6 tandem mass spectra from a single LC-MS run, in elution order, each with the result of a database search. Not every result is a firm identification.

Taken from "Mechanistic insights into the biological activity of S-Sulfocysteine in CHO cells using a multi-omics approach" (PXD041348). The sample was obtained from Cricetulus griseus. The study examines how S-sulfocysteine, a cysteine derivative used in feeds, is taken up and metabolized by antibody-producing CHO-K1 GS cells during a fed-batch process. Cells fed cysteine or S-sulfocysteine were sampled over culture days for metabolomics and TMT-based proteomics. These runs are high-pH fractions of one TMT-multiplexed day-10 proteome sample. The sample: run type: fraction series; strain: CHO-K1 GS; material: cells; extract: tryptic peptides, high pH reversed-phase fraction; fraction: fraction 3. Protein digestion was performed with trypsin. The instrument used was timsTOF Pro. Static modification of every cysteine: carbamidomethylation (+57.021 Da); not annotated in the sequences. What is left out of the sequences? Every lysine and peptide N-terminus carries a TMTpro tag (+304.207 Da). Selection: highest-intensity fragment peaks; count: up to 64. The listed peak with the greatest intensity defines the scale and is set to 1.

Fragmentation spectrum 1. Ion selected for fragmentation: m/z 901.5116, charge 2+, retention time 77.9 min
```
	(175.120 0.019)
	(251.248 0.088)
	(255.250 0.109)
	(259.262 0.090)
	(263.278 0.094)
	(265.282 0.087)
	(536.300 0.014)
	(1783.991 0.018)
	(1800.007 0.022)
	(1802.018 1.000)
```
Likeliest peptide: GGGTVVQNNQAIALR - about even
Precursor neutral mass: 1801.009 Da
Fragment annotation: 1802.02 (p), 175.12 (y1)

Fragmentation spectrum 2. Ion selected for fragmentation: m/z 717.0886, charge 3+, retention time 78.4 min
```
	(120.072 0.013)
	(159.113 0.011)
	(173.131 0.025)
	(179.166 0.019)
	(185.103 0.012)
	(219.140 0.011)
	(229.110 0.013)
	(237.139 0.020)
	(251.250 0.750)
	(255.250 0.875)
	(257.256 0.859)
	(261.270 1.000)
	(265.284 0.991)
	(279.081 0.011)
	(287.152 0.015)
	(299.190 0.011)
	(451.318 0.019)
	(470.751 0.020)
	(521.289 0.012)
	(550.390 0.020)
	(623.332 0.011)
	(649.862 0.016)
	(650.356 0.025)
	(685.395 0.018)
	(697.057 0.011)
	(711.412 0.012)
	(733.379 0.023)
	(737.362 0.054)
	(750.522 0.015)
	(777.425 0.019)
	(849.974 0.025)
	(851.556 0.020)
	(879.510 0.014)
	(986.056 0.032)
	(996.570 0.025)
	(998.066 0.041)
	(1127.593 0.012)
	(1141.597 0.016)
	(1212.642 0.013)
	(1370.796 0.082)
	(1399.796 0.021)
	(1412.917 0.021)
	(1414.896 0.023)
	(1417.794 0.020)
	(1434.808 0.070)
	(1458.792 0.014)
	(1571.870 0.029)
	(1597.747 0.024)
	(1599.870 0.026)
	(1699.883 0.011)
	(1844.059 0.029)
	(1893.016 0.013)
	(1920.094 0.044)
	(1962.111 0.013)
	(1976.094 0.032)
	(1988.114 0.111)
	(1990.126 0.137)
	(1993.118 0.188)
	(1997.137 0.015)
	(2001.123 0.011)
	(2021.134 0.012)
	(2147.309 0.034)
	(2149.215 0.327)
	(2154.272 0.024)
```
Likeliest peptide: SETDKETSLVK - highly likely
Precursor neutral mass: 2148.244 Da
Fragment annotation: 737.36 (b4), 1571.87 (a9), 1599.87 (b9), 849.97 (b10++), 1412.92 (y7), 851.56 (y5), 550.39 (y2), 451.32 (y1), 649.86 (b6++), 879.51 (y10++), 521.29 (b2), 711.41 (p-NH3+++)

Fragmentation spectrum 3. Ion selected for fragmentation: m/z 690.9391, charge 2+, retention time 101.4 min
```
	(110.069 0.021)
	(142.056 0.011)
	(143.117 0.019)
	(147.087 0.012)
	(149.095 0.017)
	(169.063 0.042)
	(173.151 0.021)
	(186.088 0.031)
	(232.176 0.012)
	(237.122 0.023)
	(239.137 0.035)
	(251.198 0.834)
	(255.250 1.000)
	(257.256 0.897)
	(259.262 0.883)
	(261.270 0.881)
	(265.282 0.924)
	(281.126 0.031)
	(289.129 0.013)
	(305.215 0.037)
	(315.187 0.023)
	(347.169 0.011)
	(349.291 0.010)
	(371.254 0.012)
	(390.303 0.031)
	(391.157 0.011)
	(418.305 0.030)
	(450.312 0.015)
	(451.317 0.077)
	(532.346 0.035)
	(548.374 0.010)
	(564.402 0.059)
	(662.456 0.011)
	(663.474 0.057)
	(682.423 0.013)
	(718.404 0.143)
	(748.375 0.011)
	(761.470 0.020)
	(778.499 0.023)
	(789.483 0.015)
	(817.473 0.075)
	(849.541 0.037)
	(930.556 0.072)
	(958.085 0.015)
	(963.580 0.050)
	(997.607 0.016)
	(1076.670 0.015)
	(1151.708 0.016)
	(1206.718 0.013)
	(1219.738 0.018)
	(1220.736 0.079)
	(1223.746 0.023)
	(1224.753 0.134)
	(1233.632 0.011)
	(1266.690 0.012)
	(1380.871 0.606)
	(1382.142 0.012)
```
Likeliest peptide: LNADVLK - highly likely
Precursor neutral mass: 1379.864 Da
Fragment annotation: 1380.87 (p), 718.40 (b4), 451.32 (y1), 817.47 (b5), 930.56 (b6), 564.40 (y2), 663.47 (y3), 963.58 (y6), 849.54 (y5), 305.22 (intact tag), 532.35 (b2), 390.30 (a1), 418.31 (b1), 778.50 (y4), 761.47 (y4-NH3), 789.48 (a5), 682.42 (p-NH3++)

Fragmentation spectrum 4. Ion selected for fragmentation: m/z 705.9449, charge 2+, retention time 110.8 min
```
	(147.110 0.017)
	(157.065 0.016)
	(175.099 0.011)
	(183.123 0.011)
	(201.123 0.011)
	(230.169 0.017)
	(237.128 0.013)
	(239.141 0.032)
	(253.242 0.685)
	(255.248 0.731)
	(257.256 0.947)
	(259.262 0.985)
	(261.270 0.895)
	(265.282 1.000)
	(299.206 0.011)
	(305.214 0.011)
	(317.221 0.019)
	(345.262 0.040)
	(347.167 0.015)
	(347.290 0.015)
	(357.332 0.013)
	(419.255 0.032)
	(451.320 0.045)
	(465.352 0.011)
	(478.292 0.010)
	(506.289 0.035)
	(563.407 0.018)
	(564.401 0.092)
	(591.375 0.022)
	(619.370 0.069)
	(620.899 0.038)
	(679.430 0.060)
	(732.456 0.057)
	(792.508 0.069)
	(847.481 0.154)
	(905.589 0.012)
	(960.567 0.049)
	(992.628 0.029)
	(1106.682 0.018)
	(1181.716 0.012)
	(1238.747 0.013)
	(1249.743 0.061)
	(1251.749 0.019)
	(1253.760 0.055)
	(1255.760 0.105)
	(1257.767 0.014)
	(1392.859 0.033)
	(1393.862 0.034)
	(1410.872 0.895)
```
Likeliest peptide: NSILDLK - highly likely
Precursor neutral mass: 1409.875 Da
Fragment annotation: 1410.87 (p), 847.48 (b5), 564.40 (y2), 792.51 (y4), 619.37 (b3), 679.43 (y3), 732.46 (b4), 960.57 (b6), 451.32 (y1), 506.29 (b2), 419.26 (b1), 992.63 (y6), 591.38 (a3), 905.59 (y5), 305.21 (intact tag), 478.29 (a2)

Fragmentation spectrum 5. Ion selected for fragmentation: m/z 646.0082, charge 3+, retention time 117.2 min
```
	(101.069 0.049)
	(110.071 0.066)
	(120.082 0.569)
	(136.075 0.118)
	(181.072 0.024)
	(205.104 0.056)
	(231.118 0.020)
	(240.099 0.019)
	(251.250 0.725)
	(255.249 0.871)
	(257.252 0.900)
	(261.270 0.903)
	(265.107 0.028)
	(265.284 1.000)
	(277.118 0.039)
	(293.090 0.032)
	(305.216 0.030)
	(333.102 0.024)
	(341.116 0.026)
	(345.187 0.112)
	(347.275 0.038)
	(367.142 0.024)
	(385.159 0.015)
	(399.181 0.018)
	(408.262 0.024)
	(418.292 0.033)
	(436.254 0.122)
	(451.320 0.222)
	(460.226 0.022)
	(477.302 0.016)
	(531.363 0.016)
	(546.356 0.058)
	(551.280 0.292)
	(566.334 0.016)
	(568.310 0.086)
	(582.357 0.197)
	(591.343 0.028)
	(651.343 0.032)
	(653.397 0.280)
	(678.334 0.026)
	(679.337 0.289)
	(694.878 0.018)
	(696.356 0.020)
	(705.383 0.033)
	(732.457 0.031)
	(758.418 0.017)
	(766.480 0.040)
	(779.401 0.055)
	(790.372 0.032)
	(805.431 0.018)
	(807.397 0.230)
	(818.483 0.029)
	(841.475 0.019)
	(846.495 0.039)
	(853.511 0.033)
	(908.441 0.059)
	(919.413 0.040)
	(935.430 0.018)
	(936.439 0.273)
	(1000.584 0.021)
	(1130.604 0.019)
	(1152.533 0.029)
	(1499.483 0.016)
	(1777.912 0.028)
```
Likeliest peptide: MDQQEFSIAMK - almost certain
Precursor neutral mass: 1935.003 Da
Fragment annotation: 120.08 (immonium F), 551.28 (b2), 679.34 (b3), 653.40 (y3), 936.44 (b5), 807.40 (b4), 451.32 (y1), 582.36 (y2), 436.25 (b1), 908.44 (a5), 779.40 (a4), 766.48 (y4), 919.41 (b5-NH3), 853.51 (y5), 790.37 (b4-NH3), 651.34 (a3), 305.22 (intact tag), 1152.53 (b7-H2O), 408.26 (a1), 1000.58 (y6)

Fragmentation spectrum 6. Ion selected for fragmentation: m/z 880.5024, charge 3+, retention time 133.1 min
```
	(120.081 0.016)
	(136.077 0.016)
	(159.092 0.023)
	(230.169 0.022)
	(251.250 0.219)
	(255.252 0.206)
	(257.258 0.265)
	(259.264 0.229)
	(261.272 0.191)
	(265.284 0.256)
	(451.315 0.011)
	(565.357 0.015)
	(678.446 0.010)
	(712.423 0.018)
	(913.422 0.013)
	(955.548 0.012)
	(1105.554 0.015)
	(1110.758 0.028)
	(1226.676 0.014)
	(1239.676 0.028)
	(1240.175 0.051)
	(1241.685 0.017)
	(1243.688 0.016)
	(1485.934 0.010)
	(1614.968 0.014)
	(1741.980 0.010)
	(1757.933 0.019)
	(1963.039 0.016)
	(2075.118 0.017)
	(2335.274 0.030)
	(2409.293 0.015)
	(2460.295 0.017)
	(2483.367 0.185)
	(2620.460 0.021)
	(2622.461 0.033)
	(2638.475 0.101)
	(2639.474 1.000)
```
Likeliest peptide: SYNDELQFLDKINK - highly likely
Protein's organism: Cricetulus griseus
Precursor neutral mass: 2638.485 Da
Fragment annotation: 2639.47 (p), 1110.76 (y4), 2075.12 (b12), 136.08 (immonium Y), 120.08 (immonium F), 565.36 (y2), 913.42 (b5), 451.32 (y1), 678.45 (y3), 1485.93 (y7)